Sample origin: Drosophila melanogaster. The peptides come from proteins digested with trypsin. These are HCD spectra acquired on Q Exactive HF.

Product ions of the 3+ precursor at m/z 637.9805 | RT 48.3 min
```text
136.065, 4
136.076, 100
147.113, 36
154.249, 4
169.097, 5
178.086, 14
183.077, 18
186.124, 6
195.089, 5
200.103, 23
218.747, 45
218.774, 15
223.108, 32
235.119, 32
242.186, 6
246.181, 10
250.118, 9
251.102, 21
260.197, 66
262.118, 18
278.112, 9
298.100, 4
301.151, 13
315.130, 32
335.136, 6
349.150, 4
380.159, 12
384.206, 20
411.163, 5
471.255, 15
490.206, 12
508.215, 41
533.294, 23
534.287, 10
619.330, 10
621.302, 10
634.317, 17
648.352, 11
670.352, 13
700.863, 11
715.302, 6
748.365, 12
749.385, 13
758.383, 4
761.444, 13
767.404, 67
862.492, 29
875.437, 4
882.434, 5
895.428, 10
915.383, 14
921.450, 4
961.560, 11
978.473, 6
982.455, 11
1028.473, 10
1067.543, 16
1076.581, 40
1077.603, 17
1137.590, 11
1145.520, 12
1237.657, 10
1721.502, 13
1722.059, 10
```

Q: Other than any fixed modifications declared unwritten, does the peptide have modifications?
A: Yes, carbamidomethylation on K8.

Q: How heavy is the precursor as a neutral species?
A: 1910.920 Da; that is (m/z − 1.00728) times 3.

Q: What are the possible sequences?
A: YSFNYGIK[+57.0215]DPHTGDIK (confidence 0.90)

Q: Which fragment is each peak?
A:
mz,ion
136.076,Y immonium
147.113,y1
223.108,a2
235.119,int PH
242.186,y2-H2O
250.118,int NY-CO
251.102,b2
260.197,y2
262.118,int FN
278.112,int NY
301.151,int K[+57.0215]D
335.136,int NYG
349.150,int SFN
380.159,b3-H2O
384.206,y7++
411.163,int HTGD
471.255,int GIK[+57.0215]D
508.215,int PHTGD
533.294,y5
619.330,y11++
621.302,int PHTGDI
670.352,y6
700.863,y12++
767.404,y7
882.434,y8
1067.543,y9
1145.520,b9
1237.657,y11

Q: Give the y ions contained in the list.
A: y1, y2, y5, y6, y7, y8, y9, y11 and y12.

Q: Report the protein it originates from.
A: GEO11286p1 (CG7072, Q5U126), residues 52 to 67.

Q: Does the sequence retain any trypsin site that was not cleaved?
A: No site was missed.

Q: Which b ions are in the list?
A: b2 and b9.